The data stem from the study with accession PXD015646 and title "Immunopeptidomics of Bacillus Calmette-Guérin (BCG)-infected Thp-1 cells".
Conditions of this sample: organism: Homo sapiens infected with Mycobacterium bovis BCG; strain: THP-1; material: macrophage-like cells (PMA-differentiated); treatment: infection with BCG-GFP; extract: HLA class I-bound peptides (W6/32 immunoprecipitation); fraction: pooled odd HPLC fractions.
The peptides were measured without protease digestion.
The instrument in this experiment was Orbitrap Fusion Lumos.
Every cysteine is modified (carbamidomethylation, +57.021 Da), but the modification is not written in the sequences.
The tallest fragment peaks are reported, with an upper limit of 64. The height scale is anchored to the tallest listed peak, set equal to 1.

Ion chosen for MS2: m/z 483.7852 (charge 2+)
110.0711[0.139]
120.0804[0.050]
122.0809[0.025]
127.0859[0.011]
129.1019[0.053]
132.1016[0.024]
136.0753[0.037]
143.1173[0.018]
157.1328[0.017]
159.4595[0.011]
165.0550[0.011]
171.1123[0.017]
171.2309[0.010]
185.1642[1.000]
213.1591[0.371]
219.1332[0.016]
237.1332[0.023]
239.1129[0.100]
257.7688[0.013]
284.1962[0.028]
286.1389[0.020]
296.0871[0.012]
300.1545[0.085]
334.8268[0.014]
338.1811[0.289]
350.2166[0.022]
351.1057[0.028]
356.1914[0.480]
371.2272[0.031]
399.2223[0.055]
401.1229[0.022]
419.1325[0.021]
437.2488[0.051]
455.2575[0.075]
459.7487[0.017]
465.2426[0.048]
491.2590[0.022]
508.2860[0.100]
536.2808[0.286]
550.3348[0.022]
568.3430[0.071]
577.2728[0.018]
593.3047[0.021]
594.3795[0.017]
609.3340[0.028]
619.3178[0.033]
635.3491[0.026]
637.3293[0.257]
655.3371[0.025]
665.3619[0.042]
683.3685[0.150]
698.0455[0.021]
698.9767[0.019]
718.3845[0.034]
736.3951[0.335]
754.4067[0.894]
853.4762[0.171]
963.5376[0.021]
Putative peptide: LVADLVHTV
Match confidence: 0.99
Also possible: n/a
Formula: C44H75N11O13; Calculated mass: 965.5546 Da; Precursor error: +1.3 ppm; Bonds covered: 7 of 8; Protein: Folliculin-interacting protein 2 (FNIP2, Q9P278); Precursor neutral mass: 965.556 Da; Residues whose order the peaks leave open: T8-V9
Interpreted peaks: [(110.0711, "immonium H"), (143.1173, "internal VA-CO"), (171.1123, "internal VA"), (185.1642, "a2"), (213.1591, "b2"), (219.1332, "y2"), (237.1332, "internal VH"), (239.1129, "internal HT"), (284.1962, "b3"), (286.1389, "internal VAD"), (300.1545, "internal ADL"), (338.1811, "y3-H2O"), (350.2166, "internal LVH"), (356.1914, "y3"), (371.2272, "a4"), (399.2223, "b4"), (437.2488, "y4-H2O"), (455.2575, "y4"), (465.2426, "internal DLVH"), (550.3348, "y5-H2O"), (568.3430, "y5"), (665.3619, "y6-H2O"), (683.3685, "y6"), (736.3951, "y7-H2O"), (754.4067, "y7"), (853.4762, "y8")]